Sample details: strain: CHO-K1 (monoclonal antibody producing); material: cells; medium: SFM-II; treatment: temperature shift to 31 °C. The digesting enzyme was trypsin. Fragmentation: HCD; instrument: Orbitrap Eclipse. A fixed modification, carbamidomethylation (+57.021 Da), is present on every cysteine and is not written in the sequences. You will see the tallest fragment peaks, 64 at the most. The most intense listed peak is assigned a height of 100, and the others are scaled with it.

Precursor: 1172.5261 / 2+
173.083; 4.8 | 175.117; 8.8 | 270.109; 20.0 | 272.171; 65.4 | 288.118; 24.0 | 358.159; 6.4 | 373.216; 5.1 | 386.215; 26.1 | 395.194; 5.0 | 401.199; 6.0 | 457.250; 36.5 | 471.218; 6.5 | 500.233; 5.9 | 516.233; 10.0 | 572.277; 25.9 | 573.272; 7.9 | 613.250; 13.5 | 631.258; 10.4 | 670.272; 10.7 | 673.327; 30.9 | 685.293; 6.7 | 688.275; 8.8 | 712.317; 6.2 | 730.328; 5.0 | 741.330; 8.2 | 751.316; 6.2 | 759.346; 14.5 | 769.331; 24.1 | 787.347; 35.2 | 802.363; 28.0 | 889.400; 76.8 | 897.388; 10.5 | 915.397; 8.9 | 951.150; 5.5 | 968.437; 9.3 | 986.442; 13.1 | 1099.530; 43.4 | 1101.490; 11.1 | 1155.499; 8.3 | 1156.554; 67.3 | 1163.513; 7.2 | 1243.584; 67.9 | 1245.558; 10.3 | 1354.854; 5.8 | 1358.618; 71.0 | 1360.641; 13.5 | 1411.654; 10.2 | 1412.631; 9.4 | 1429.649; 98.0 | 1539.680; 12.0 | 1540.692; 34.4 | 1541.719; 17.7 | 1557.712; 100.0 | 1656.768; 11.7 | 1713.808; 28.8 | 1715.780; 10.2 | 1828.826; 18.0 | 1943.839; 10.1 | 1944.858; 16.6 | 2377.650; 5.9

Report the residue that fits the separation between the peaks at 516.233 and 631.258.
For a gap of 115.025, the match is aspartate (D), with residue mass 115.027.

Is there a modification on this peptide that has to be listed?
Nope.

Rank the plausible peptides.
1. GTELDDGVQADSGPISETDANPR	99%

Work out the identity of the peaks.
y1 175.117
y2 272.171
y3 386.215
y4 457.250
y5 572.277
y6 673.327
y7 802.363
y8 889.400
y10 1099.530
y11 1156.554
y12 1243.584
y13 1358.618
y14 1429.649
y15 1557.712
y16 1656.768
y17 1713.808
y18 1828.826
y19 1943.839
b3 288.118
b4 401.199
b5 516.233
b6 631.258
b7 688.275
b8 787.347
b9 915.397
b10 986.442
y14-H2O 1411.654
y14-NH3 1412.631
y15-H2O 1539.680
y15-NH3 1540.692
b3-H2O 270.109
b6-H2O 613.250
b7-H2O 670.272
b8-H2O 769.331
b9-H2O 897.388
b10-H2O 968.437
a8 759.346
p-H2O²⁺ 1163.513
internal ELD 358.159
y19 13C 1944.858

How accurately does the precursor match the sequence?
Theory gives m/z 1172.5304; the error is then -3.7 ppm.